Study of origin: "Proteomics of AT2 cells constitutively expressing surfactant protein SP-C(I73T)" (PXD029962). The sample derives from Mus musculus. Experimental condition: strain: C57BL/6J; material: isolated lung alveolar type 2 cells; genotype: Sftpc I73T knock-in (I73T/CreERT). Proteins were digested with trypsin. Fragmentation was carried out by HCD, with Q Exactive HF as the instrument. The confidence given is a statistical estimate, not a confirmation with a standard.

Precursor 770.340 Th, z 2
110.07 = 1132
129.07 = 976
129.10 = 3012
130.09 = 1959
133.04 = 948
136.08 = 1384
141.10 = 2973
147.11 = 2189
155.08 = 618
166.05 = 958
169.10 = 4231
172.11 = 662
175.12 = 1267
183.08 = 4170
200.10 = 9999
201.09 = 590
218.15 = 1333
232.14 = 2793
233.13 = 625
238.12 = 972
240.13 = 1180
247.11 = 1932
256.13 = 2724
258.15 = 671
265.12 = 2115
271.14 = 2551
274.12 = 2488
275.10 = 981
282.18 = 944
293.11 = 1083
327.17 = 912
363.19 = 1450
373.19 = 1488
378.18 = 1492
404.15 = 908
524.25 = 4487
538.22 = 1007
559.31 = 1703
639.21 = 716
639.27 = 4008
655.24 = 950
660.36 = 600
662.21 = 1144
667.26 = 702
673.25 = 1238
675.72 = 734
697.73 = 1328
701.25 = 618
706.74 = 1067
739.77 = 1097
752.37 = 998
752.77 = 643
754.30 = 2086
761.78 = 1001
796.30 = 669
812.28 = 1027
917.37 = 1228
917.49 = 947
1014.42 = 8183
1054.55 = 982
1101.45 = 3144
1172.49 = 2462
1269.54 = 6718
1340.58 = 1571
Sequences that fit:
1. AQAPASPYN[+0.9840]DYEGR (high)
Molecular formula: C66H94N18O25 | Calculated mass: 1538.6638 Da | Cleavages seen: 11 of 13 | Protein match: Retinoic acid-induced protein 3 (Gprc5a, Q8BHL4) | Location: 339-352 | Residues the ladder does not order: A1-Q2, Y11-E12
Marked peaks:
136.08: imm(Y)
141.10: AP-CO internal
169.10: AP internal
172.11: a(2)
175.12: y(1)
183.08: b(2)-NH3
200.10: b(2)
232.14: y(2)
238.12: PAS-H2O internal
240.13: APA internal
256.13: PAS internal
265.12: YE-CO internal
271.14: b(3)
275.10: YE-H2O internal
293.11: YE internal
327.17: APAS internal
524.25: y(4)
639.27: y(5)
754.30: y(6)
917.37: y(7)
1014.42: y(8)
1101.45: y(9)
1172.49: y(10)
1269.54: y(11)
1340.58: y(12)